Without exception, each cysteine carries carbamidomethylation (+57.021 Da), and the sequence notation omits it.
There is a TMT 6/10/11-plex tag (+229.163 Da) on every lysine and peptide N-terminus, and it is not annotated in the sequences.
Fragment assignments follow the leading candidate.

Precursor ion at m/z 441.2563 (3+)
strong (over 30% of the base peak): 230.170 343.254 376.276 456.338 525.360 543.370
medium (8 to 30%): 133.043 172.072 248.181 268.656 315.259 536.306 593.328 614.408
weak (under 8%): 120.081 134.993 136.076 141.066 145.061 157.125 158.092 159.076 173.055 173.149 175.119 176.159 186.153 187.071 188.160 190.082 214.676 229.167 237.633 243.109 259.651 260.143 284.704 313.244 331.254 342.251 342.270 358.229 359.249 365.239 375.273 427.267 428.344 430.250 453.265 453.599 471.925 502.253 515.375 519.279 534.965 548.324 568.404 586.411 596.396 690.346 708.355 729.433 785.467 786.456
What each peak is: 376.276 y1 +K | 536.306 y2 +C | 268.656 y2++ | 593.328 y3 +G | 708.355 y4 +N(deam) | 343.254 b1 +I | 456.338 b2 +I | 543.370 b3 +S | 614.408 b4 +A | 729.433 b5 +N(deam) | 786.456 b6 +G | 359.249 y1-NH3 | 519.279 y2-NH3 | 260.143 y2-NH3++ | 690.346 y4-H2O | 525.360 b3-H2O | 596.396 b4-H2O | 315.259 a1 | 428.344 a2 | 515.375 a3 | 586.411 a4 | 141.066 internal SA-H2O | 145.061 internal N(deam)G-CO | 159.076 internal SA | 173.055 internal N(deam)G | 187.071 internal AN(deam) | 133.043 imm(C(cam)) | 230.170 tag ion
Best hit: IISAN(deam)GCK
ID confidence: 99%
Formula: C51[13C]8H102N12[15N]2O17S
Calculated mass: 1320.7477 Da
Explained intensity: 81%
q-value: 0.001
Source protein: Sodium/potassium-transporting ATPase subunit alpha-1 (ATP1A1, P05023)

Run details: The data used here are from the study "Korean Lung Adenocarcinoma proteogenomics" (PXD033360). The sample was sourced from Homo sapiens. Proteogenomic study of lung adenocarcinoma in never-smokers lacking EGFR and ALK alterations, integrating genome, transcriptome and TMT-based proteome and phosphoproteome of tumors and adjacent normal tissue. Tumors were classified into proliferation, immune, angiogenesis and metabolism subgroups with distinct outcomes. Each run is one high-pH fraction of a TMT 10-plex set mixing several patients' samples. Sample details: material: lung tissue; clinical group: never-smoker lung adenocarcinoma without EGFR or ALK alteration; extract: tryptic peptides, high-pH reversed-phase fraction, global proteome; fraction: 8. The sample was digested using trypsin. Note that the data were acquired on Q Exactive with HCD fragmentation.